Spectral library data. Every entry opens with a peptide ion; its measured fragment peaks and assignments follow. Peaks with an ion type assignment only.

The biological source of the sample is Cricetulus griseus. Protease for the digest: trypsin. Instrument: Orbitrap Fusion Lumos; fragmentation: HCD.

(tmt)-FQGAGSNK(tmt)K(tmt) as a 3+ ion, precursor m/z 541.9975
230.170   100 intact tag
349.244   13 a(1)
376.276   25 y(1)
377.240   18 b(1)
424.291   3 y(3)++
477.303   5 a(2)
496.318   6 y(5)++
505.298   9 b(2)
531.837   7 y(6)++
536.325   6 precursor-NH3+++
560.348   18 y(7)++
562.317   4 b(3)
605.360   4 a(4)
615.372   5 y(8)-H2O++
624.377   23 y(8)++
633.355   8 b(4)
690.378   5 b(5)
777.411   4 b(6)
991.630   7 y(5)
1119.689   7 y(7)
Match probability: 99%